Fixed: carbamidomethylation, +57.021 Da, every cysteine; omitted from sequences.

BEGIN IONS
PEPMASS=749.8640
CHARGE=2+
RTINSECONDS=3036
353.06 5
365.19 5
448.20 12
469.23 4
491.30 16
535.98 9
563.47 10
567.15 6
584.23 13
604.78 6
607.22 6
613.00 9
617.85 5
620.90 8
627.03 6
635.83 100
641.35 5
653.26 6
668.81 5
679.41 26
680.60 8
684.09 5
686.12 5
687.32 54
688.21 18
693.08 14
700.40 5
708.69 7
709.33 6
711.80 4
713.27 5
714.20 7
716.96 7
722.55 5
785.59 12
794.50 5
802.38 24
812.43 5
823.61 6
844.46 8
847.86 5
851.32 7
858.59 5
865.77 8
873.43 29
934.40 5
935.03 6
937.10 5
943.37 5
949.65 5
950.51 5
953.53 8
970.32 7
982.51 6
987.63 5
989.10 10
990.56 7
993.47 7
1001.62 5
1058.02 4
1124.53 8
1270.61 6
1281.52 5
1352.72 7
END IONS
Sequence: EVGPT[+27.9949]NADPVCLAK (85%)
Modified residues: formylation on T5
Elemental formula: C63H103N17O23S
Calculated mass: 1497.7133 Da
Explained intensity: 46%
Cleavages seen: 6 of 13
Protein match: Ceruloplasmin (CP, P00450)
Residues: 524-537
Organism: Homo sapiens
Neutral mass: 1497.713 Da
Stretches of unproven order: E1-V2, G3-N6, P9-V10, C11-L12, A13-K14
Peaks accounted for: 365.19 [b4-H2O], 491.30 [y4], 635.83 [y12(2+)], 679.41 [b7-H2O], 680.60 [b7-H2O+i], 687.32 [y6], 688.21 [y6+i], 802.38 [y7], 812.43 [b8], 873.43 [y8], 1270.61 [y12], 1281.52 [b12]

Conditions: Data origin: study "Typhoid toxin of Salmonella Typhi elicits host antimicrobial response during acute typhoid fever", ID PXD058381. Sample source (organism): Homo sapiens. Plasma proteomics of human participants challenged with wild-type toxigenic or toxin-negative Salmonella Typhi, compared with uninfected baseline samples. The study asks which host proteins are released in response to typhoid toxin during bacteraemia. Recorded for this sample: material: blood plasma, immunodepleted of 14 abundant proteins. The protein sample was treated with trypsin for digestion. Which instrument and fragmentation? LTQ Orbitrap Elite and CID. Low-resolution MS/MS; allow 0.5 m/z on fragment masses.